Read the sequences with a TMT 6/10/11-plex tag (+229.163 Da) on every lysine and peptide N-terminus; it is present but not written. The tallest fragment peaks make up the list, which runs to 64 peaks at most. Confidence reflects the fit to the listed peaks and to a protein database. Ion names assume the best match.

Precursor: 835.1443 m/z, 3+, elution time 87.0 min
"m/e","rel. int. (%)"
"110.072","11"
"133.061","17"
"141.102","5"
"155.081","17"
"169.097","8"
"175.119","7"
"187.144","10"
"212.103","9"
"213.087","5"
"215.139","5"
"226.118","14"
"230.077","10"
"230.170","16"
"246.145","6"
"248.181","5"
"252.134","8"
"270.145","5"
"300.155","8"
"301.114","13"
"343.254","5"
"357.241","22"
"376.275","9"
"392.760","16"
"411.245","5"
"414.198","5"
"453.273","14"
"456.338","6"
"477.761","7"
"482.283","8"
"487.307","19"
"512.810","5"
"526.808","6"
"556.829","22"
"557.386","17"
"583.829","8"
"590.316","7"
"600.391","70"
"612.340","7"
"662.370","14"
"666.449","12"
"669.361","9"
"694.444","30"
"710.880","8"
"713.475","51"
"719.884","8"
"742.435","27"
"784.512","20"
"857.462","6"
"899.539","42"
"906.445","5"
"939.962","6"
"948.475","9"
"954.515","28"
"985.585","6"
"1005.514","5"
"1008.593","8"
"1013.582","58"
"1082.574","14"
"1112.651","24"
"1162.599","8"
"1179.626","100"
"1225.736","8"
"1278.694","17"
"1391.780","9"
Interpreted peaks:
y1: 175.119
y3: 411.245
y4: 482.283
y6: 742.435
y7: 857.462
y8: 954.515
y8(2+): 477.761
y10: 1082.574
y11: 1179.626
y11(2+): 590.316
y12: 1278.694
y13: 1391.780
b3: 487.307
b4: 600.391
b5: 713.475
b6: 784.512
b7: 899.539
b8: 1013.582
b9: 1112.651
b10: 1225.736
y11-NH3: 1162.599
a8: 985.585
int(AP-CO): 141.102
int(PG): 155.081
int(AP): 169.097
int(PD): 213.087
int(PGA): 226.118
int(DN): 230.077
int(LAD): 300.155
int(ADN): 301.114
int(LADN): 414.198
immonium H: 110.072
whole tag: 230.170
Peptide call: GTVLLADNVIVPGAPDFLAHVR
Match probability: 99%
Close rivals: nothing close
Elemental formula: C112[13C]4H188N29[15N]O31 | Intensity explained: 67% | Backbone bonds with an ion: 16 of 21 | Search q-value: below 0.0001 | Observed mass: 2502.411 Da | Stretches of unproven order: G1-V3, G13-A14, F17-L18, H20-V21

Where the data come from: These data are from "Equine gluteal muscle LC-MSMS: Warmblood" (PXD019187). organism=Equus caballus. Conditions of this sample: strain: Warmblood; material: gluteus medius muscle; mixed groups: myofibrillar myopathy and control horses in one TMT10 set; extract: RIPA buffer protein extract, tryptic peptides. The digestion used trypsin. The mass spectrometer used for acquisition was Q Exactive HF.